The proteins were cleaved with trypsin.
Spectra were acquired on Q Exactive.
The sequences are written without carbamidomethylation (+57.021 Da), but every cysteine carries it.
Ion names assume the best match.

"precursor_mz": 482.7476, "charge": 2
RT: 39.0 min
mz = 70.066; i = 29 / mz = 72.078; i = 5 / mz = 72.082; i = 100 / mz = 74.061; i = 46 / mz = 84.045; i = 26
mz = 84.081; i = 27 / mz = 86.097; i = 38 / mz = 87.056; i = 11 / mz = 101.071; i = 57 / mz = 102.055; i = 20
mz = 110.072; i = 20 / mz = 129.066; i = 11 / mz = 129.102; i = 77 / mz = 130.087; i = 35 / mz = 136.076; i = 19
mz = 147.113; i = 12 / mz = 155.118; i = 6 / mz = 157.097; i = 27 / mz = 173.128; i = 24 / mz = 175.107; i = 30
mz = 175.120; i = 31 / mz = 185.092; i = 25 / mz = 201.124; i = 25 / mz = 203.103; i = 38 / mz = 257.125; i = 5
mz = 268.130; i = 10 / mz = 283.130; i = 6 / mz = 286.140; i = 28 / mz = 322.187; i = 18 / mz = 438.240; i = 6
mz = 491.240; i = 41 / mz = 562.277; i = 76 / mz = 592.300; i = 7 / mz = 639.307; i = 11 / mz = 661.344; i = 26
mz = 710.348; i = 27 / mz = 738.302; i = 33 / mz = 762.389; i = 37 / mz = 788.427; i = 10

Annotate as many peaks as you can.
175.120 y1 +R, 491.240 y4 +GVC, 562.277 y5 +A, 661.344 y6 +V, 762.389 y7 +T, 203.103 b2 +TT, 185.092 b2-H2O, 286.140 b3-H2O, 74.061 a1, 175.107 a2, 101.071 internal-AG-CO, 129.066 internal-AG, 129.102 internal-GV-CO, 157.097 internal-GV, 173.128 internal-TV-CO, 201.124 internal-TV, 72.082 immonium V

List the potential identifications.
TTTVAGVCR - 0.99

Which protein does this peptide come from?
FAD-binding PCMH-type domain-containing protein (THAPSDRAFT_bd1810, B8LE89, Thalassiosira pseudonana), residues 330 to 338.

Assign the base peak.
m/z 72.082 is assigned as immonium V, that is, the immonium ion of valine.